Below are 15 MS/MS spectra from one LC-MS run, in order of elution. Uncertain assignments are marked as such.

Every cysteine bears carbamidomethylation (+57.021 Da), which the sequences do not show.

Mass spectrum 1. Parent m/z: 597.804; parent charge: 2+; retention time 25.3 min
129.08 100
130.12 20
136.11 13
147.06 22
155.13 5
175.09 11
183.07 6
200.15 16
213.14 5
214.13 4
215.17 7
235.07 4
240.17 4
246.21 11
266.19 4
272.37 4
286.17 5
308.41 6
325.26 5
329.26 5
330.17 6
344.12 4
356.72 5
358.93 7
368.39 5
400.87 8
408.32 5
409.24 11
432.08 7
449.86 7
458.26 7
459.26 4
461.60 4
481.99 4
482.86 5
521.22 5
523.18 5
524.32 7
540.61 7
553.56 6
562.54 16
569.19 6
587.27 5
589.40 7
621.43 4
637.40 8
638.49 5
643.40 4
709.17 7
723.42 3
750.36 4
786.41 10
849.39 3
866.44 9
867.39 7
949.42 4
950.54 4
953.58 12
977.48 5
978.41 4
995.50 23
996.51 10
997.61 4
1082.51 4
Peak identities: 147.06 y1 +K; 246.21 y2 +V; 409.24 y3 +Y; 524.32 y4 +N[Deamidated]; 637.40 y5 +L; 866.44 y7 +ND; 995.50 y8 +E; 562.54 y9 2+ +K; 200.15 b2 +AK; 329.26 b3 +E; 786.41 b7; 949.42 b8 +Y; 129.08 y1-H2O; 849.39 y7-NH3; 977.48 y8-H2O; 183.07 b2-NH3; 643.40 a6; 136.11 imm(Y); 996.51 y8 iso1
Rank 1: AKENDLN[Deamidated]YVK [high, 95%]
Calculated monoisotopic mass: 1193.5928 Da | Bond coverage: 8 of 9 | Protein match: Succinate--CoA ligase [ADP-forming] subunit beta (sucC, A0R3M4) | Protein positions: 237-246

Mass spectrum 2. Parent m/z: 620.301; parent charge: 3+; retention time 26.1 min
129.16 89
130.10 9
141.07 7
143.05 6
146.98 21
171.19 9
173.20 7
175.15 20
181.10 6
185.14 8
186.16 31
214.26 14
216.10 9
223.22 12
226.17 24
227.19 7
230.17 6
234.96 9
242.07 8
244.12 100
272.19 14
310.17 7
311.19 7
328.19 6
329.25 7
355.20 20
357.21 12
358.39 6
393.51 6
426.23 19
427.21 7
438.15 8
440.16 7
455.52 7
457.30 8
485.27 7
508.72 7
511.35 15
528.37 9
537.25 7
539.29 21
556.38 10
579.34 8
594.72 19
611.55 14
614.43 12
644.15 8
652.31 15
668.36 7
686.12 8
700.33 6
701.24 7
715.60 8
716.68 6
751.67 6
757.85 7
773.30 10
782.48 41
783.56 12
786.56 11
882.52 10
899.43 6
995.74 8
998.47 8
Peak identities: 175.15 y1 +R; 457.30 y8 2+; 594.72 y11 2+ +SST; 652.31 y12 2+ +N[Deamidated]; 244.12 b2 +QD; 357.21 b3 +L; 556.38 b5 +AQ; 715.60 b14 2+; 226.17 b2-H2O; 216.10 a2; 329.25 a3; 528.37 y4-NH3 or a5; 539.29 b5-NH3 or y15 3+; 614.43 prec-H2O 3+
Rank 1: QDLAQN[Deamidated]SSTAAEPDRVR [high, 90%]
Calculated monoisotopic mass: 1857.8817 Da | Bond coverage: 7 of 16 | Protein match: Pyruvate dehydrogenase E1 component (aceE, A0R0B0) | Protein positions: 8-24

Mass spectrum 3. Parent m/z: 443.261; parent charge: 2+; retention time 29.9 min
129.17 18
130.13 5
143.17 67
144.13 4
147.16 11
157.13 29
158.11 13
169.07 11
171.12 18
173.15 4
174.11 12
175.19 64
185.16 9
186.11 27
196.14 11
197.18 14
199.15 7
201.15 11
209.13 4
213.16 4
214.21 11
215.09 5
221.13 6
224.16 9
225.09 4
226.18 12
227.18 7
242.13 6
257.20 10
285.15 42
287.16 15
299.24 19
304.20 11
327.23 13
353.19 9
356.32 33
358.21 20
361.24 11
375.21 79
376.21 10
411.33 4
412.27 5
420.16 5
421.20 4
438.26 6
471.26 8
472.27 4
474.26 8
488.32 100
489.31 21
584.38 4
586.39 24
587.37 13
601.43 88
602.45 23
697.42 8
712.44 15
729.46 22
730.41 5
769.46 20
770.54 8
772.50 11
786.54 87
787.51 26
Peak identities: 175.19 y1 +R; 304.20 y2 +Q[Deamidated]; 375.21 y3 +A; 474.26 y4 +V; 587.37 y5 +L; 772.50 y7 +GQ; 171.12 b2 +IG; 299.24 b3 +Q; 412.27 b4 +L; 157.13 y1-H2O; 287.16 y2-NH3; 697.42 y6-H2O; 143.17 a2; 358.21 y3-NH3 or y6 2+; 376.21 y3 iso1
Rank 1: IGQLVAQ[Deamidated]R [very high, 99%]
Calculated monoisotopic mass: 884.5080 Da | Bond coverage: 7 of 7 | Protein match: D-3-phosphoglycerate dehydrogenase (serA, I7FJ29) | Protein positions: 152-159

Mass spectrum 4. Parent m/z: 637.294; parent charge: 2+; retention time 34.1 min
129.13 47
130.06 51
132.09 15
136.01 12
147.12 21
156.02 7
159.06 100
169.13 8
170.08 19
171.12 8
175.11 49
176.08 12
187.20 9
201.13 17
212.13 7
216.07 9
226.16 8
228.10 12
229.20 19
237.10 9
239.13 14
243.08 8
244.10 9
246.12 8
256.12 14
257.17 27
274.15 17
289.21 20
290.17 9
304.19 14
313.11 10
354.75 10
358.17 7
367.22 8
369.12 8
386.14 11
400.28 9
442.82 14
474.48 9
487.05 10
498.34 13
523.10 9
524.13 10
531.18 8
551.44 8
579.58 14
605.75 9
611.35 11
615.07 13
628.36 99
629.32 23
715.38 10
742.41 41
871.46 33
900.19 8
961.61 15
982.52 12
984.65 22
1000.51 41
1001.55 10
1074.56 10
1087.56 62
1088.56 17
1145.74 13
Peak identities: 175.11 y1 +R; 304.19 y2 +Q[Deamidated]; 531.18 y4 +NL; 742.41 y6 +NP; 871.46 y7 +E; 1000.51 y8 +E; 1087.56 y9 +S; 274.15 b2 +WS; 400.28 y3-NH3; 611.35 y5-NH3; 982.52 y8-H2O; 256.12 b2-H2O; 246.12 a2; 1001.55 y8 iso1; 1088.56 y9 iso1
Rank 1: WSEENPNLQ[Deamidated]R [very high, 98%]
Calculated monoisotopic mass: 1272.5735 Da | Bond coverage: 7 of 9 | Protein match: Ribonucleoside-diphosphate reductase subunit beta (nrdF2, I7FIW0) | Protein positions: 129-138

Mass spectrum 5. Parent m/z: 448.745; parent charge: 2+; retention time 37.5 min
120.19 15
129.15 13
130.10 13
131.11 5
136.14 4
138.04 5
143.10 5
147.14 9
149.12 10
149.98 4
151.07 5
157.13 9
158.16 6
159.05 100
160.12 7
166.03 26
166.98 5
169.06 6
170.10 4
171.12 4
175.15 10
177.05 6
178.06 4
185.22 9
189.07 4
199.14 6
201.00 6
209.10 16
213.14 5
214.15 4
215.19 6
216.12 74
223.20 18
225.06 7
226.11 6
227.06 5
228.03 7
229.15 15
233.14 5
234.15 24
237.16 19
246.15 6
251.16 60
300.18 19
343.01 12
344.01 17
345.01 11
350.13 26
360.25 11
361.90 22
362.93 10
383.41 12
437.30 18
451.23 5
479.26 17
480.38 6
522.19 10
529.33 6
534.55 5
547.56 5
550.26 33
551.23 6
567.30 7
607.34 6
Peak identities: 120.19 y1 +T; 177.05 y2 +G; 234.15 y3 +G; 251.16 b2 +IH; 350.13 b3 +V; 479.26 b4 +E; 550.26 b5 +A; 159.05 y2-H2O; 216.12 y3-H2O; 529.33 y6-H2O; 233.14 b2-H2O; 223.20 a2; 451.23 a4; 480.38 b4 iso1; 551.23 b5 iso1
Rank 1: IHVEALGGT [very high, 99%]
Calculated monoisotopic mass: 895.4763 Da | Bond coverage: 7 of 8 | Protein match: Adenosylhomocysteinase (ahcY, A4ZHR8) | Protein positions: 450-458 | Termini: one end was not made by the enzyme

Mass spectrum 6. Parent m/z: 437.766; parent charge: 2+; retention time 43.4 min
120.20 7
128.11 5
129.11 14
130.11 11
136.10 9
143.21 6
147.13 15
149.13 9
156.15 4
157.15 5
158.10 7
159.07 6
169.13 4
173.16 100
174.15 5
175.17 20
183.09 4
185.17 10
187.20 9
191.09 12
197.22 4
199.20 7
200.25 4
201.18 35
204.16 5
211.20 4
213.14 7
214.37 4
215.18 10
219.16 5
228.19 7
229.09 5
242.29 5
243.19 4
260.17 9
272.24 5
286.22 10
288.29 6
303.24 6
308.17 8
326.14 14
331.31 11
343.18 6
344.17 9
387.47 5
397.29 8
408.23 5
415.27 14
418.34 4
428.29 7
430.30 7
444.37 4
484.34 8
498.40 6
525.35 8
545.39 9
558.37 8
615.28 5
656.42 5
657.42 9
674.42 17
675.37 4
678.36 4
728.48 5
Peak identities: 147.13 y1 +K; 260.17 y2 +I; 331.31 y3 +A; 444.37 y4 +L; 545.39 y5 +T; 674.42 y6 +E; 201.18 b2 +SL; 615.28 b6; 728.48 b7 +I; 129.11 y1-H2O; 242.29 y2-H2O; 656.42 y6-H2O; 657.42 y6-NH3; 183.09 b2-H2O; 173.16 a2; 675.37 y6 iso1
Rank 1: SLETLAIK [very high, 99%]
Calculated monoisotopic mass: 873.5171 Da | Bond coverage: 6 of 7 | Protein match: Secreted antigen 85-A FbpA (fbpA, I7GAR2) | Protein positions: 281-288 | Termini: one end was not made by the enzyme

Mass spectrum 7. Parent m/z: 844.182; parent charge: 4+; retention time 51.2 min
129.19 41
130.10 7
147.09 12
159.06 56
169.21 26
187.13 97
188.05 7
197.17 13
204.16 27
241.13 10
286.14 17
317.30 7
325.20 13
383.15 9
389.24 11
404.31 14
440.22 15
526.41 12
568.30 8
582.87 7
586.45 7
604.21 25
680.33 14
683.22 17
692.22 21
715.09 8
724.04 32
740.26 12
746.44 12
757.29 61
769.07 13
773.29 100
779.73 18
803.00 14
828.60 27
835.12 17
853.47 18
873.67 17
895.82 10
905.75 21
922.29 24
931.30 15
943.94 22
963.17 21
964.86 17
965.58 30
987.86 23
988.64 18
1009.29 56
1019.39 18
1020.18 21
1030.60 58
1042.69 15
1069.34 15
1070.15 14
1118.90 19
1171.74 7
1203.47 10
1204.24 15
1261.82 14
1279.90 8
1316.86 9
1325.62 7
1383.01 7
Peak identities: 147.09 y1 +K; 204.16 y2 +G; 317.30 y3 +L; 404.31 y4 +S; 715.09 y13 2+; 779.73 y14 2+ +E; 905.75 y16 2+ +HD; 604.21 y16 3+; 963.17 y17 2+ +D; 1019.39 y18 2+ +L; 680.33 y18 3+; 1069.34 y19 2+ +V; 1118.90 y20 2+ +V; 746.44 y20 3+; 1203.47 y22 2+ +GL; 803.00 y22 3+; 1325.62 y24 2+ +QN[Deamidated]; 1383.01 y25 2+ +D; 922.29 y25 3+; 1030.60 y28 3+ +PVK; 187.13 b2 +SV; 286.14 b3 +V; 383.15 b4 +P; 853.47 b8; 568.30 b16 3+; 129.19 y1-H2O; 169.21 b2-H2O; 159.06 a2
Rank 1: SVVPVKDQN[Deamidated]GLVVLDHDEHM[Oxidation]RPGTTVESLGK [low, 50%]

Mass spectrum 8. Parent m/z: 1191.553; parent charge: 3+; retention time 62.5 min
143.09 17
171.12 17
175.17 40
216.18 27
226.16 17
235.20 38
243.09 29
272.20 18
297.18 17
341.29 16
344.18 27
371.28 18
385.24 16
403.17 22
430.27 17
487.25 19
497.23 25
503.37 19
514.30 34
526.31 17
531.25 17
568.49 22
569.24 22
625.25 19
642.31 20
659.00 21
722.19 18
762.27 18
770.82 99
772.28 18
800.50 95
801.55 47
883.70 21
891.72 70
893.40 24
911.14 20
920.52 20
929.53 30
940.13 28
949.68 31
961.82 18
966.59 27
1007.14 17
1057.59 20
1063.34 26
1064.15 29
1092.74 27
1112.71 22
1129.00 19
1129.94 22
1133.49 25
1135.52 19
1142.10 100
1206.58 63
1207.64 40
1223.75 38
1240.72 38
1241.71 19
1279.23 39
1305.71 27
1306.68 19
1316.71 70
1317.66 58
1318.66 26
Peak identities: 175.17 y1 +R; 503.37 y5; 800.50 y8 +PSI; 929.53 y9 +E; 1092.74 y10 +Y; 1206.58 y11 +N; 1305.71 y12 +V; 722.19 y13 2+ +H; 891.72 y17 2+; 171.12 b2 +VA; 272.20 b3 +T; 514.30 b5 +NQ; 642.31 b6 +Q; 385.24 y4-NH3; 497.23 b5-NH3; 625.25 b6-NH3; 143.09 a2; 940.13 y26 3+ or y18-H2O 2+; 1063.34 y30 3+ or y20 2+; 801.55 y8 iso1; 1207.64 y11 iso1; 1306.68 y12 iso1
Rank 1: VATNQQGGPM[Oxidation]QYGVDNN[Deamidated]GANPHVNYEPSITGGLR [low, 45%]; or VATNQQGGPM[Oxidation]QYGVDNNGANPHVN[Deamidated]YEPSITGGLR [very low, 30%]; or VATNQQGGPM[Oxidation]QYGVDNNGAN[Deamidated]PHVNYEPSITGGLR [very low, 10%]; or VATNQQGGPM[Oxidation]QYGVDN[Deamidated]NGANPHVNYEPSITGGLR [very low, 5%]
The site of the modification is ambiguous.
Protein match: catalase (MSMEI_6071, I7GAC8) | Protein positions: 379-412

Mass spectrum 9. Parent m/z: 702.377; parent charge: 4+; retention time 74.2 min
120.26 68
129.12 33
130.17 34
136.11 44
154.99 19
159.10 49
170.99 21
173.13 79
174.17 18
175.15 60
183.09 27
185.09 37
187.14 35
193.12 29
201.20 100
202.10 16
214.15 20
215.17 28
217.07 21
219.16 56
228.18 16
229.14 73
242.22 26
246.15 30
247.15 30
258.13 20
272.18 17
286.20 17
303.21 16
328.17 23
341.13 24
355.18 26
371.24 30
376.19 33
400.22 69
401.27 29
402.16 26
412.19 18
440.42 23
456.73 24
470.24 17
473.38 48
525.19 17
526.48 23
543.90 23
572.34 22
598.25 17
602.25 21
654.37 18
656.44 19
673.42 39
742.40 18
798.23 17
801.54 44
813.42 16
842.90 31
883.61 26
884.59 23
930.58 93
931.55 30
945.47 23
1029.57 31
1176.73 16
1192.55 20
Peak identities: 175.15 y1 +R; 246.15 y2 +A; 303.21 y3 +G; 400.22 y4 +P; 883.61 y9; 813.42 y17 2+; 201.20 b2 +TV; 272.18 b3 +A; 798.23 b9; 228.18 y2-H2O; 286.20 y3-NH3; 183.09 b2-H2O; 173.13 a2; 371.24 y7 2+ or b8 2+
Rank 1: TVADPGSLGIVLGGSGNGEQIAANKVPGAR selected as M+1 [high, 85%]; or TVADPGSLGIVLGGSGNGEQIAAN[Deamidated]KVPGAR [very low, 5%]
A deamidated peptide is hard to tell from a heavier isotope of the unmodified one.
Calculated monoisotopic mass: 2804.4781 Da | Bond coverage: 9 of 29 | Protein match: Ribose-5-phosphate isomerase B (MSMEI_4566, I7FQK1) | Protein positions: 54-83

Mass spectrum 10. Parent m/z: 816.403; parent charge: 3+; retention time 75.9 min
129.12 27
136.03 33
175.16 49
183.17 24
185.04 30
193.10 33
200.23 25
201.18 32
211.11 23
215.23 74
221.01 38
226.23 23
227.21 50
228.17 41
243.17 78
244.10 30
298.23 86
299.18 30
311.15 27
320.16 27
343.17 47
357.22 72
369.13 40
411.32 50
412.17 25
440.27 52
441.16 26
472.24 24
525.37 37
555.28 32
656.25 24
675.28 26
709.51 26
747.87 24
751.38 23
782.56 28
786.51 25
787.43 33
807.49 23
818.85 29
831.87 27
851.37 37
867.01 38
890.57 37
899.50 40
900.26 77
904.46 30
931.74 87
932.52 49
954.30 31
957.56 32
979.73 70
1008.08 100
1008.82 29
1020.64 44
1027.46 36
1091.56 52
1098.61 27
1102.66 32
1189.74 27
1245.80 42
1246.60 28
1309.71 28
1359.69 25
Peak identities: 175.16 y1 +R; 807.49 y7; 954.30 y8 +M[Oxidation]; 1091.56 y9 +H; 1309.71 y11 +FA; 747.87 y13 2+ +AI; 818.85 y15 2+ +AA; 931.74 y17 2+ +PE; 1102.66 y20 2+ +NLD; 243.17 b2 +IE; 357.22 b3 +N; 215.23 a2; 136.03 imm(Y)
Rank 1: IENLDPEAAAIFAHM[Oxidation]GNYQAVR selected as M+1 [high, 95%]
Calculated monoisotopic mass: 2445.1747 Da | Bond coverage: 10 of 21 | Protein match: Putative S-adenosyl-L-methionine-dependent methyltransferase MSMEG_0095/MSMEI_0092 (MSMEG_0095, A0QNM2) | Protein positions: 68-89

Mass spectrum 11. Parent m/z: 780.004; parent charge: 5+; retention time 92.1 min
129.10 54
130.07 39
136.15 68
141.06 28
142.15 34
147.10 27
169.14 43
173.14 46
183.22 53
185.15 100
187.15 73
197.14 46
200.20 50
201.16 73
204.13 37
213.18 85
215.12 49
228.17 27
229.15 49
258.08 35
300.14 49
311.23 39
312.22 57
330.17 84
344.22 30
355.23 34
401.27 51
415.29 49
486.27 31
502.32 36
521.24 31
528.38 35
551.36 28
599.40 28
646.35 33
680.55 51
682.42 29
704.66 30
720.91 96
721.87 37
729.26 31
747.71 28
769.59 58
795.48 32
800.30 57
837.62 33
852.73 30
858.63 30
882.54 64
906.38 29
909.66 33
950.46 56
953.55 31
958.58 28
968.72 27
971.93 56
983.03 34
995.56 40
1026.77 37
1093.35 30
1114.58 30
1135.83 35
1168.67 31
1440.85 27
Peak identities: 147.10 y1 +K; 204.13 y2 +G; 646.35 y6; 953.55 y9 +HGL; 1440.85 y14; 906.38 y17 2+ +EEI; 1093.35 y20 2+ +HHV; 729.26 y20 3+; 995.56 y28 3+; 215.12 b2 +LT; 330.17 b3 +D; 129.10 y1-H2O; 682.42 b7-H2O; 187.15 a2
Rank 1: LTDLAADPDAPAM[Oxidation]VLVTHHVEEIPVGFSHGLILSEGK selected as M+1 [high, 85%]
Calculated monoisotopic mass: 3893.9873 Da | Bond coverage: 10 of 36 | Protein match: ABC-type molybdenum transport system, ATPase component (MSMEG_1046, A0QRA5) | Protein positions: 197-233

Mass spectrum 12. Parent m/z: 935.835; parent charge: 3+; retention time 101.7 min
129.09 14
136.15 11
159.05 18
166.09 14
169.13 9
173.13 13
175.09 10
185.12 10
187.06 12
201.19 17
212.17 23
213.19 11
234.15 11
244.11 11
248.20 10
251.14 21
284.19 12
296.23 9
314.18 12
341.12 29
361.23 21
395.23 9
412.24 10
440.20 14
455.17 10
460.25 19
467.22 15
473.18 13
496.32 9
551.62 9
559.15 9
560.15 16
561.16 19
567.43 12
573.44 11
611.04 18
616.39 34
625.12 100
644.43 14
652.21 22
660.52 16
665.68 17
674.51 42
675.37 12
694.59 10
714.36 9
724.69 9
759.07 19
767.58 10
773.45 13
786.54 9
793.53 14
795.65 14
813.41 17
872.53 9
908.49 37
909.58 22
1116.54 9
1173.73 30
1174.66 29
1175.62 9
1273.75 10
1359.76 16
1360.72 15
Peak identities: 248.20 y2 +TK; 361.23 y3 +L; 460.25 y4 +V; 573.44 y5 +L; 644.43 y6 +A; 773.45 y7 +E; 872.53 y8 +V; 1116.54 y10 +DE; 1359.76 y13 +SVG; 201.19 b2 +LS; 314.18 b3 +I; 793.53 b7; 908.49 b8 +D; 625.12 b11 2+ +PNE; 674.51 b12 2+ +V; 767.58 b14 2+ +VS; 129.09 y1-H2O; 296.23 b3-H2O; 173.13 a2; 1173.73 y11 or b22 2+; 909.58 b8 iso1; 1360.72 y13 iso1
Rank 1: LSIKHDVDPNEVVSVGDEVEALVLTK [very high, 99%]
Calculated monoisotopic mass: 2804.4808 Da | Bond coverage: 16 of 25 | Protein match: Small ribosomal subunit protein bS1 (rpsA, A0QYY6) | Protein positions: 68-93 | Termini: one end was not made by the enzyme

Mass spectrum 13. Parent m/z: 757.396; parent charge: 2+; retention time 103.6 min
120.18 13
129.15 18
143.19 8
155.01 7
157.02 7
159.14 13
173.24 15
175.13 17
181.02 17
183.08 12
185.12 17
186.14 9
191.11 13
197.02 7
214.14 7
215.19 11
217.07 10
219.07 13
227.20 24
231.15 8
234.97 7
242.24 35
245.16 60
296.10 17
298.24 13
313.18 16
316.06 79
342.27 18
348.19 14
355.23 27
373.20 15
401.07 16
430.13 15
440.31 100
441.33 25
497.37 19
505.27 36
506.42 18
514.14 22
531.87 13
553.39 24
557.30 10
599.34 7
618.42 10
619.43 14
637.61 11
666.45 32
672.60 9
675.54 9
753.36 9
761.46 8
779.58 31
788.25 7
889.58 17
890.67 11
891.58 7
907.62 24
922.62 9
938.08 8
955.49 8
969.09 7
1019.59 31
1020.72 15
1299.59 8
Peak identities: 175.13 y1 +R; 619.43 y5; 922.62 y8 +GFV; 1019.59 y9 +P; 219.07 b2 +AF; 348.19 b3 +E; 157.02 y1-H2O; 505.27 y4-NH3; 191.11 a2; 120.18 imm(F); 1020.72 y9 iso1
Rank 1: AFEFPGFVPAYIR [moderate, 80%]

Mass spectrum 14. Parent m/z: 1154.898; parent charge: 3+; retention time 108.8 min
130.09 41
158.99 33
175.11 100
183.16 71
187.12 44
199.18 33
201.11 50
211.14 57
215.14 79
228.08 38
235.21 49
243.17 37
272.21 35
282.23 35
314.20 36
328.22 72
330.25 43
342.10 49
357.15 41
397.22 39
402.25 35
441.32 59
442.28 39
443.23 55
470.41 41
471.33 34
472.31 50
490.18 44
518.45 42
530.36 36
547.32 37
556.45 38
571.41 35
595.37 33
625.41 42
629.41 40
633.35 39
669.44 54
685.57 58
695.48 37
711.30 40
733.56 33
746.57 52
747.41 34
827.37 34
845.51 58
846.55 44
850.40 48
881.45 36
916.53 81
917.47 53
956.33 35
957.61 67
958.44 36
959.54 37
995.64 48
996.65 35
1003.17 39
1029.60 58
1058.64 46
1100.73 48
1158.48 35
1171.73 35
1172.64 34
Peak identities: 175.11 y1 +R; 518.45 y4 +TIE; 633.35 y5 +D; 746.57 y6 +I; 845.51 y7 +V; 916.53 y8 +A; 1029.60 y9 +L; 1100.73 y10 +A; 1171.73 y11 +A; 201.11 b2 +AE; 314.20 b3 +I; 917.47 y8 iso1
Rank 1: AEIM[Oxidation]DGPQSGGLGGTYGGNPLACAAALAVIDTIER selected as M+1 [high, 85%]
Calculated monoisotopic mass: 3460.6603 Da | Bond coverage: 11 of 34 | Protein match: 4-aminobutyrate aminotransferase (gabT, I7FWM6) | Protein positions: 307-341

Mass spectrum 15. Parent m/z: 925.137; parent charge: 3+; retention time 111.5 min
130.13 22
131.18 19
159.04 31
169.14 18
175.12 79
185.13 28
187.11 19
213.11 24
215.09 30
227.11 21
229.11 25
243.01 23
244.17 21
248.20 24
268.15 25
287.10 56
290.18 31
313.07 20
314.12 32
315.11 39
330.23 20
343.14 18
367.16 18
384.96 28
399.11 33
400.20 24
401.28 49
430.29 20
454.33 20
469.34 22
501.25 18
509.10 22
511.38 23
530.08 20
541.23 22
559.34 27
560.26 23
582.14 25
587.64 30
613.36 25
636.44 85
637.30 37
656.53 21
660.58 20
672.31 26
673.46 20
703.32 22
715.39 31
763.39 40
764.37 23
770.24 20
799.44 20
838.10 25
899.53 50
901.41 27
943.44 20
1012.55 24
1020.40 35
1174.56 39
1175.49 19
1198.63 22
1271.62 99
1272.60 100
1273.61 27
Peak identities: 175.12 y1 +R; 290.18 y2 +D; 763.39 y5 +WTW; 1020.40 y7 +QE; 1174.56 y9 +GP; 1271.62 y10 +P; 636.44 y10 2+; 287.10 b3 +SAQ; 454.33 b5-NH3; 541.23 b6-NH3; 559.34 y8 2+ or y4-H2O; 764.37 y5 iso1; 1175.49 y9 iso1; 1272.60 y10 iso1
Rank 1: SAQLASM[Oxidation]VATLVLEAPGPQEWTWDR selected as M+1 [high, 90%]
Calculated monoisotopic mass: 2771.3589 Da | Bond coverage: 7 of 24 | Protein match: Adenosine kinase (MSMEG_4270, A0R059) | Protein positions: 276-300

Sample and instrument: The sample derives from Mycolicibacterium smegmatis. Cells grown in 7H9 to OD600 0.8, lysed by lysozyme, bead-beating and sonication; proteins run briefly on SDS-PAGE, in-gel trypsin digestion; nanoLC on Orbitrap Fusion, HCD, label-free. Recorded for this sample: material: whole cells; medium: Middlebrook 7H9; time: mid-exponential phase (OD600 0.8); genotype: wild type. For digestion, trypsin was used. Source instrument: Orbitrap Fusion. Expect fragment mass errors of up to 0.5 m/z.